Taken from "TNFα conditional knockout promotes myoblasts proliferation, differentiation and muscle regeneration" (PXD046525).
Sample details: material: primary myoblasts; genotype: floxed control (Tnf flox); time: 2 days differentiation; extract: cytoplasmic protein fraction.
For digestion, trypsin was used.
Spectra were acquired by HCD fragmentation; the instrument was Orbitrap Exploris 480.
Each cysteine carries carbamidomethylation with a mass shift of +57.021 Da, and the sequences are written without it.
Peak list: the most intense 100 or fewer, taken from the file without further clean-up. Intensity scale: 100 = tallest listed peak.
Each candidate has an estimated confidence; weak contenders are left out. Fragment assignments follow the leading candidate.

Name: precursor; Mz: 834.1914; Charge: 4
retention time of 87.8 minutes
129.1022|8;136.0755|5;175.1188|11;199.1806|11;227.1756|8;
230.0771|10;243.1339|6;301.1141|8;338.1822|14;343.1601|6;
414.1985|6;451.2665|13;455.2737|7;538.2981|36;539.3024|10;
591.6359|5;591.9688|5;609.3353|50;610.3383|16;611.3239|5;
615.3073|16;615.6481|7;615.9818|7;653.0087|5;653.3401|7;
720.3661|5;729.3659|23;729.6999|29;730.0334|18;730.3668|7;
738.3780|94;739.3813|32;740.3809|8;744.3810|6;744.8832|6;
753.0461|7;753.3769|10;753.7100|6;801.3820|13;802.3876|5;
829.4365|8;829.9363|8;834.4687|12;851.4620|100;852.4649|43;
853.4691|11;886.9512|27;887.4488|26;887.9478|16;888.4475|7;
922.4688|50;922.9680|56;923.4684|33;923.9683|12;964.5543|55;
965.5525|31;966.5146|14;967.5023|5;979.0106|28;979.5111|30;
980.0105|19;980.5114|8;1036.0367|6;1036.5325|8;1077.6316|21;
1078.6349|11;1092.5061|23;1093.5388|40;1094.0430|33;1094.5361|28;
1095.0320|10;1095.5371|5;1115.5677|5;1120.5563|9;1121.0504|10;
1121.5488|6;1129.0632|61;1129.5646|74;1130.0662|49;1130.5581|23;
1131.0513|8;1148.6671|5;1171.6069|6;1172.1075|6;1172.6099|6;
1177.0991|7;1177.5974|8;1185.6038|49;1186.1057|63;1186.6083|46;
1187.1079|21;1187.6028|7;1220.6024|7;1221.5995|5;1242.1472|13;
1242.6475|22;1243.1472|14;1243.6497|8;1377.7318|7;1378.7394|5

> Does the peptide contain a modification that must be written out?
None.

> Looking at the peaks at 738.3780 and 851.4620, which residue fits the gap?
That is a gap of 113.0840, so it matches leucine or isoleucine (L/I) (residue mass 113.0841).

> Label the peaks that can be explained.
175.1188  y1
338.1822  y2
451.2665  y3
538.2981  y4
609.3353  y5
738.3780  y6
851.4620  y7
964.5543  y8
1077.6316  y9
1148.6671  y10
1377.7318  y12
455.2737  b4
615.3073  b5
801.3820  b6
1092.5061  b8
1220.6024  b9
744.3810  b12++
829.4365  b14++
886.9512  b15++
591.6359  b15+++
922.4688  b16++
979.0106  b17++
653.0087  b17+++
1036.0367  b18++
1093.5388  b19++
729.3659  b19+++
1129.0632  b20++
753.0461  b20+++
1185.6038  b21++
1242.1472  b22++
720.3661  y6-H2O
1120.5563  b20-NH3++
1177.0991  b21-NH3++
199.1806  internal LL-CO
227.1756  internal LL
230.0771  internal ND
243.1339  internal LE
301.1141  internal NDA
343.1601  internal IND
414.1985  internal DAIN
136.0755  Y immonium
539.3024  y4 iso1
591.9688  b15+++ iso1
610.3383  y5 iso1
653.3401  b17+++ iso1
729.6999  b19+++ iso1
730.0334  b19+++ iso2
730.3668  b19+++ iso3
739.3813  y6 iso1
740.3809  y6 iso2
744.8832  b12++ iso1
753.3769  b20+++ iso1
753.7100  b20+++ iso2
802.3876  b6 iso1
829.9363  b14++ iso1
852.4649  y7 iso1
853.4691  y7 iso2
887.4488  b15++ iso1
887.9478  b15++ iso2
888.4475  b15++ iso3
922.9680  b16++ iso1
923.4684  b16++ iso2
923.9683  b16++ iso3
965.5525  y8 iso1
979.5111  b17++ iso1
980.0105  b17++ iso2
980.5114  b17++ iso3
1036.5325  b18++ iso1
1078.6349  y9 iso1
1094.0430  b19++ iso1
1094.5361  b19++ iso2
1095.0320  b19++ iso3
1121.0504  b20-NH3++ iso1
1121.5488  b20-NH3++ iso2
1129.5646  b20++ iso1
1130.0662  b20++ iso2
1130.5581  b20++ iso3
1177.5974  b21-NH3++ iso1
1186.1057  b21++ iso1
1186.6083  b21++ iso2
1187.1079  b21++ iso3
1221.5995  b9 iso1
1242.6475  b22++ iso1
1243.1472  b22++ iso2
1243.6497  b22++ iso3
1378.7394  y12 iso1

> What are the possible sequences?
RGQICWYQKPGIGLDAINDALLLEASIYR
ID confidence: 0.99
Alternative assignments: none

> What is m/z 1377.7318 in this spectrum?
The peak at m/z 1377.7318 comes from y12, that is, the last 12 residues (NDALLLEASIYR), charge 1+.

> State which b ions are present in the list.
b4, b5, b6, b8, b9, b12, b14, b15, b16, b17, b18, b19, b20, b21 and b22.